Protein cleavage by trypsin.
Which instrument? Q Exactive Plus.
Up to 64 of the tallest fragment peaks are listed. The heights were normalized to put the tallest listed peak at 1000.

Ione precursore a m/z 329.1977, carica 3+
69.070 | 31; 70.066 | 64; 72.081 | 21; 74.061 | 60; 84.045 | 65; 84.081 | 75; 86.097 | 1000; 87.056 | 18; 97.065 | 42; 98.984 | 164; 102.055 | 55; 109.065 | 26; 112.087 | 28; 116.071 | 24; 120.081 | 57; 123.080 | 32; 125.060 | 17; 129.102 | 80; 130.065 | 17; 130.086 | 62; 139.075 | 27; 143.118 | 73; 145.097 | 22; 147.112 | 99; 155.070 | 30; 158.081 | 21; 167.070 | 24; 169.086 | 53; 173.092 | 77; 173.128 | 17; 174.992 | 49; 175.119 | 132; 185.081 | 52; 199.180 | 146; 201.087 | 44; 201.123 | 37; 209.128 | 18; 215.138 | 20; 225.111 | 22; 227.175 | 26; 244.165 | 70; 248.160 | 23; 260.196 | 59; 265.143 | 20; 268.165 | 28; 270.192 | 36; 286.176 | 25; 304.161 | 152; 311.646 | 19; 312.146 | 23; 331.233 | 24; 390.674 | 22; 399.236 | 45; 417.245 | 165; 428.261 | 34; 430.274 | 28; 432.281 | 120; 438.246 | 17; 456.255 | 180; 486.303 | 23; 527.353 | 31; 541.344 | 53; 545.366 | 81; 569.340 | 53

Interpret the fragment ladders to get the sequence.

For the precursor at m/z 329.1977 in charge state 3+, the neutral mass is 984.571 Da.

y series | from C-terminus | start H2O + H+ (19.018):
y1 175.119: +156.101 = R
y2 304.161: +129.042 = E
y3 417.245: +113.084 = L/I
The whole peptide (MH+) lies 568.33 above the last y ion, matching an unread stretch

b ions: N-terminus first, starting mass one proton (1.007):
b2 270.192: +269.185 = a gap (could be L/I + R, in either order)
b3 399.236: +129.044 = E
b4 456.255: +57.019 = G
b5 569.340: +113.085 = L/I
Remainder from the last b ion to MH+ minus water: 398.23 = an unread stretch

Together the steps give <269.185>EGLLER, with each open stretch written as its mass. Mass does not tell L from I, so L stands for either.

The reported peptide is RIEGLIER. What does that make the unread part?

269.185 Da is RI, whose residues add up to 269.185.
Calculated mass 984.572 Da; observed 984.571 Da.

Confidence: 0.99
Fragment matches: 84.045 = imm. E-H2O; 86.097 = imm. L/I; 102.055 = imm. E; 112.087 = imm. R-NH3; 175.119 = y1; 199.180 = LI-CO internal; 209.128 = y3²⁺; 227.175 = LI internal; 270.192 = b2; 304.161 = y2; 399.236 = b3; 417.245 = y3; 428.261 = a4; 438.246 = b4-H2O; 456.255 = b4; 541.344 = a5; 569.340 = b5